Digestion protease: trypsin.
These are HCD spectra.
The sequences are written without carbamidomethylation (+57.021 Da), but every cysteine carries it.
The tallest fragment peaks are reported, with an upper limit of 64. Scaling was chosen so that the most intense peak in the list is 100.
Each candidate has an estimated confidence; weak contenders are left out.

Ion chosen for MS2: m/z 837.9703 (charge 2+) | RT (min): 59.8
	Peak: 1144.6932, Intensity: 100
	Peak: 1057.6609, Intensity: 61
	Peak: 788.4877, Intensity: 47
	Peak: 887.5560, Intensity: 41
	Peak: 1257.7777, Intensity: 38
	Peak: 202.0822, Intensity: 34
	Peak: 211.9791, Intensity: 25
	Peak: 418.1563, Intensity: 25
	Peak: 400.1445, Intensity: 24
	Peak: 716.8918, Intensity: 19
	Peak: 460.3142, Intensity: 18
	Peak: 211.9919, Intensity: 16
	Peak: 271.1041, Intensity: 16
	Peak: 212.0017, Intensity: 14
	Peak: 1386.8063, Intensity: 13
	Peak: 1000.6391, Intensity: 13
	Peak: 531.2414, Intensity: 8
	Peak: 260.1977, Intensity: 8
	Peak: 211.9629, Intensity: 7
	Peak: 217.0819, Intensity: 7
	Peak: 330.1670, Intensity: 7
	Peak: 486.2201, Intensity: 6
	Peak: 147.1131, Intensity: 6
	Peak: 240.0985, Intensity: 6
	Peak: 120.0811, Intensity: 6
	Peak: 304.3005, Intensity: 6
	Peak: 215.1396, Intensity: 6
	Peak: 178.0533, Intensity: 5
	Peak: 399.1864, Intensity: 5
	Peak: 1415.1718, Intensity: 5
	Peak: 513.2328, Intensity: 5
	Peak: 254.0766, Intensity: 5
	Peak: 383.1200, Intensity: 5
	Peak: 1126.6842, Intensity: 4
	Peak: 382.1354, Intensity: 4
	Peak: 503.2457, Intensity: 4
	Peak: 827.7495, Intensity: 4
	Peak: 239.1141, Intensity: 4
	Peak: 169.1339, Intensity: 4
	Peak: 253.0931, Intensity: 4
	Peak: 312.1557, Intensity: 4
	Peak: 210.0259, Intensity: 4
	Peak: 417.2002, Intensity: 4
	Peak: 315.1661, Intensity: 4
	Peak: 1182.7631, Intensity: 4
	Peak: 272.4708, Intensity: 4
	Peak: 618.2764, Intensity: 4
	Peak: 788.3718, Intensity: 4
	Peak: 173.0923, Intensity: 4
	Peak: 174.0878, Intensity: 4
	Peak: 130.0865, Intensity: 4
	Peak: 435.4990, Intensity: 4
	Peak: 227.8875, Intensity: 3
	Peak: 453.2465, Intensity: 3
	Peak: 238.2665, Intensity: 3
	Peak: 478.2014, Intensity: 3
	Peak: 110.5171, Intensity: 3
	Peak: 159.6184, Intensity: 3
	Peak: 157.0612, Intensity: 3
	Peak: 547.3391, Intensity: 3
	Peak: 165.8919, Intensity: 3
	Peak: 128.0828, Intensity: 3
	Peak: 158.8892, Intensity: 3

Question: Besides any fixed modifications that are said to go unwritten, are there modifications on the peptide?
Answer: No, none to report.

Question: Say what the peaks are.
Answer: 147.1131: y1; 260.1977: y2; 460.3142: y4; 788.4877: y7; 887.5560: y8; 1000.6391: y9; 1057.6609: y10; 1144.6932: y11; 1257.7777: y12; 202.0822: b2; 418.1563: b4; 531.2414: b5; 618.2764: b6; 788.3718: b8; 130.0865: y1-NH3; 1126.6842: y11-H2O; 271.1041: b3-H2O; 400.1445: b4-H2O; 513.2328: b5-H2O; 174.0878: a2; 503.2457: a5; 215.1396: int. TI; 217.0819: int. SE; 312.1557: int. SEL-H2O; 315.1661: int. VNT; 330.1670: int. SEL; 417.2002: int. SSEL

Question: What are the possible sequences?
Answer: NSSELSGLVNTISILK
Chance of being right: 99%

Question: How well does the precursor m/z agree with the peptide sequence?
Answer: Error in ppm: +3.6 (calculated m/z 837.9673).

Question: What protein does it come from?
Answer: 5'-3' DNA helicase ZGRF1 (ZGRF1, Q86YA3), residues 815 to 830.

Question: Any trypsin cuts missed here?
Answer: No, none.

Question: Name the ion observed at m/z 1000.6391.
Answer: The peak at m/z 1000.6391 is y9: the last 9 residues (LVNTISILK), charge 1+.